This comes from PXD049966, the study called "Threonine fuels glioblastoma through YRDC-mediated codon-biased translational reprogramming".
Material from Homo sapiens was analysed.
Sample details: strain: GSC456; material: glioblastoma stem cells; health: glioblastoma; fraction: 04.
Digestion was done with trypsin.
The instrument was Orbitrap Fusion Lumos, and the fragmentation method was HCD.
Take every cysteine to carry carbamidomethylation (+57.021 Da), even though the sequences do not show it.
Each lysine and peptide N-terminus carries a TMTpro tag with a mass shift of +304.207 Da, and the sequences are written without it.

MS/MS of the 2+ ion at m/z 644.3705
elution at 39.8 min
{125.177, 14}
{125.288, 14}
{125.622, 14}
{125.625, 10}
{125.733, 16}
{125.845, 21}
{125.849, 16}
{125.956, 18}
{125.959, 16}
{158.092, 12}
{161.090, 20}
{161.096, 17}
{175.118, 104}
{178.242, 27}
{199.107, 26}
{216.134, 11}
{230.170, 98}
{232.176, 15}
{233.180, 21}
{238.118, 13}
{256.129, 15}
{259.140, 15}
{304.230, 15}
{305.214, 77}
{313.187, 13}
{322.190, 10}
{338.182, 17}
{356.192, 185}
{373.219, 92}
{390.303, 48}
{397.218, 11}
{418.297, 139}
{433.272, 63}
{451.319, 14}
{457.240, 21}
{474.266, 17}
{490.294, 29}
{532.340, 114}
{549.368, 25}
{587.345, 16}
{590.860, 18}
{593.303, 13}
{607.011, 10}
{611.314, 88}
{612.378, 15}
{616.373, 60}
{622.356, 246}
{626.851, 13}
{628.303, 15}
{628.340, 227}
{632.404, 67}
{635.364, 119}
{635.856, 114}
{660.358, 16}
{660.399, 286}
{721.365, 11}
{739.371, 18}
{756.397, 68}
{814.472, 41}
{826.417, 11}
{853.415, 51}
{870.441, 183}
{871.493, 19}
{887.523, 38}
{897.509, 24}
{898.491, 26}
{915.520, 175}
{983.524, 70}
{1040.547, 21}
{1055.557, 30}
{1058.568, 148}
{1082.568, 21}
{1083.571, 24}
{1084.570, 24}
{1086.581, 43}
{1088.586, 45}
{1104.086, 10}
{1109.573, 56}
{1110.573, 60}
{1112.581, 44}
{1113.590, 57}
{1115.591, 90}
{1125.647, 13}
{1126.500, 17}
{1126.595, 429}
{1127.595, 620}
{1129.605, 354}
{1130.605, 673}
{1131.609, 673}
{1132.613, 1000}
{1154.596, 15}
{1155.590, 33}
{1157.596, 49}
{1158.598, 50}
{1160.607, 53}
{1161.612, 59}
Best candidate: LNQPGTPTR
How sure: 99%
Theoretical neutral mass: 1286.7267 Da | Explained intensity: 29% | Backbone bonds with an ion: 6 of 8 | Protein match: Dual specificity mitogen-activated protein kinase kinase 2 (MAP2K2, P36507) | Protein positions: 389-397 | Residues the ladder does not order: P4-G5, P7-T8
Explained peaks: b3 (660.399), y6 (628.340), y3-17 (356.192), y8 (870.441), b6 (915.520), b1 (418.297), prec-18^2+ (635.364), prec-17^2+ (635.856), b2 (532.340), y1 (175.118), y3 (373.219), y6-17 (611.314), intact tag (305.214), y7 (756.397), a3 (632.404), y8-17 (853.415), a1 (390.303), b5 (814.472), a6 (887.523), b6-17 (898.491), b6-18 (897.509), y4-17 (457.240), y7-17 (739.371), y4 (474.266), int(PGT) (256.129), y2-17 (259.140), int(PGT-18) (238.118), y1-17 (158.092)